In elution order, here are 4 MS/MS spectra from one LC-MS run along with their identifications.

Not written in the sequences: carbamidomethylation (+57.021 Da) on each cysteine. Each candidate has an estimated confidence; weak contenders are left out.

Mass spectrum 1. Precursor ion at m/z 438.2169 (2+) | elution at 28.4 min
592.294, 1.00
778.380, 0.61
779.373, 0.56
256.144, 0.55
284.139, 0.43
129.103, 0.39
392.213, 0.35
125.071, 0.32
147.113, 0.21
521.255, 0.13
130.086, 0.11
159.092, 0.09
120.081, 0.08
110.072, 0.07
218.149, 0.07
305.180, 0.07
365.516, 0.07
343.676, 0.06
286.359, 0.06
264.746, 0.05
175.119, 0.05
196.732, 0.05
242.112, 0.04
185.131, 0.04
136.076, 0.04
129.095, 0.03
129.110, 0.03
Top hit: PWAESSAK (very high)
Share of listed intensity explained: 72% | Stretches of unproven order: none
Peak identities: 129.10: y(1)-H2O+; 130.09: y(1)-NH3+; 147.11: y(1)+; 159.09: immonium W; 218.15: y(2)+; 256.14: a(2)+; 284.14: b(2)+; 305.18: y(3)+; 392.21: y(4)+; 521.26: y(5)+; 592.29: y(6)+; 778.38: y(7)+

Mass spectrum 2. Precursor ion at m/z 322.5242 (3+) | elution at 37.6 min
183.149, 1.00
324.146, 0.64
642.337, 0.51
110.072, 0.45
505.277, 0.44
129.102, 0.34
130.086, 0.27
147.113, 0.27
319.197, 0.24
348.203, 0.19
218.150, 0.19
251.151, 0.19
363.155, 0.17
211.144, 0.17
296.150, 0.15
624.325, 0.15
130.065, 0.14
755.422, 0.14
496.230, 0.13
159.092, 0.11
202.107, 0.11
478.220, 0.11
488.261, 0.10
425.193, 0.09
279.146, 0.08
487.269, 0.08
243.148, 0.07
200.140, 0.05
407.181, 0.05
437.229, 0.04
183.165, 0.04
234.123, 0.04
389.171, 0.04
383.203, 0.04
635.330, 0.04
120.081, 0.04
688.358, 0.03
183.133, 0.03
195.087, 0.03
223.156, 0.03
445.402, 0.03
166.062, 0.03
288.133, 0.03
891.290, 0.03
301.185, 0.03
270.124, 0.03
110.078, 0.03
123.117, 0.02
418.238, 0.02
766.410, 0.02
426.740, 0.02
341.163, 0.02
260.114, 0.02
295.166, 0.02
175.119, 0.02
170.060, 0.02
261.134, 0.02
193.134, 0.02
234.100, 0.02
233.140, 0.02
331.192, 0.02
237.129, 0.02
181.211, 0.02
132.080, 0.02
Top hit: IPIHWTAK (very high)
Share of listed intensity explained: 80% | Stretches of unproven order: none
Peak identities: 110.07: immonium H; 129.10: y(1)-H2O+; 130.09: y(1)-NH3+; 147.11: y(1)+; 159.09: immonium W; 183.15: a(2)+; 193.13: b(2)-H2O+; 200.14: y(2)-H2O+; 211.14: b(2)+; 218.15: y(2)+; 223.16: IH-CO internal; 251.15: IH internal; 270.12: WT-H2O internal; 288.13: WT internal; 296.15: HW-CO internal; 301.19: y(3)-H2O+; 319.20: y(3)+; 324.15: HW internal; 348.20: PIH internal; 407.18: HWT-H2O internal; 425.19: HWT internal; 426.74: y(7)++; 437.23: IHW internal; 487.27: y(4)-H2O+; 496.23: HWTA internal; 505.28: y(4)+; 624.33: y(5)-H2O+; 635.33: PIHWT internal; 642.34: y(5)+; 755.42: y(6)+

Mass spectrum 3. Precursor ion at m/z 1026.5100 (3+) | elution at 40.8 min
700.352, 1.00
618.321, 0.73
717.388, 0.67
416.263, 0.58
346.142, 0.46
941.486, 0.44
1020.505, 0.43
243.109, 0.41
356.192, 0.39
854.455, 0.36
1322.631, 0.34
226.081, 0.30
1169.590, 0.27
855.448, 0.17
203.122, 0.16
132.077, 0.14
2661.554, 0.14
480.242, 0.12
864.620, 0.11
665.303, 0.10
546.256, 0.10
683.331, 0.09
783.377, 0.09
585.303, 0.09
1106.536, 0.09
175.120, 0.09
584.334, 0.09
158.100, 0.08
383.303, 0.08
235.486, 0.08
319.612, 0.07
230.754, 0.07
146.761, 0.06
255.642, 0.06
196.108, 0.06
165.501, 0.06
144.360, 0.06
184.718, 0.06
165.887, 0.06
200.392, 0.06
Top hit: DFGEKVVAEMNRLGMMVDLSHVSDAVAR via the M+1 peak (high)
Share of listed intensity explained: 63% | Stretches of unproven order: D1-M10, N11-M15, M16-V17, D18-L19, S23-D24, A25-A27
Peak identities: 175.12: y(1)+; 346.14: MVD internal; 416.26: y(4)+; 585.30: y(11)++; 618.32: y(6)+; 700.35: y(13)++; 717.39: y(7)+; 854.46: y(8)+; 941.49: y(9)+; 1020.51: p-NH3+++; 1106.54: b(10)+; 1169.59: y(11)+; 1322.63: b(24)-NH3++

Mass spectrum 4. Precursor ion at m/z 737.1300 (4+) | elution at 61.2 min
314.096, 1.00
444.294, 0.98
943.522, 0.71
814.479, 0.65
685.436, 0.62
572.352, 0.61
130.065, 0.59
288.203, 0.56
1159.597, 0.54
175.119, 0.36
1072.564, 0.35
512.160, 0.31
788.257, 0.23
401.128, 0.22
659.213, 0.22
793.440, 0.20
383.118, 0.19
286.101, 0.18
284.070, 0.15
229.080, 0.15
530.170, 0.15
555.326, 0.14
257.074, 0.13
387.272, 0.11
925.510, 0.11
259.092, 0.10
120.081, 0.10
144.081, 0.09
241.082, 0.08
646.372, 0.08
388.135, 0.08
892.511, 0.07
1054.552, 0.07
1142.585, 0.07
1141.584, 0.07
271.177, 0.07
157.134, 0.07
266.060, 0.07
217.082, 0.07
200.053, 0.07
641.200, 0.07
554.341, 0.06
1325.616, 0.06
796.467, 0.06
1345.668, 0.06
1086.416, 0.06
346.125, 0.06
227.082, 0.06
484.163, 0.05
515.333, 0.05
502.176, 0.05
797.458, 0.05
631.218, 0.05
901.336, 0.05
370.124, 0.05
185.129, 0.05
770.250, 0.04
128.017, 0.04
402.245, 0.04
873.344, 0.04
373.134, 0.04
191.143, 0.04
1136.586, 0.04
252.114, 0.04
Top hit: (ac)-STYPVLIEELLSRGWSEEELQGVLR (high)
Share of listed intensity explained: 56% | Stretches of unproven order: S1-G14
Peak identities: 175.12: y(1)+; 217.08: SE internal; 241.08: EE-H2O internal; 259.09: EE internal; 271.18: y(2)-NH3+; 288.20: y(2)+; 346.13: SEE internal; 370.12: EEE-H2O internal; 387.27: y(3)+; 388.14: EEE internal; 444.29: y(4)+; 555.33: y(5)-NH3+; 572.35: y(5)+; 685.44: y(6)+; 796.47: y(7)-H2O+; 797.46: y(7)-NH3+; 814.48: y(7)+; 925.51: y(8)-H2O+; 943.52: y(8)+; 1054.55: y(9)-H2O+; 1072.56: y(9)+; 1141.58: y(10)-H2O+; 1142.59: y(10)-H2O+ isotope; 1159.60: y(10)+; 1345.67: y(11)+

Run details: Sample origin: Homo sapiens. Fragmented by HCD.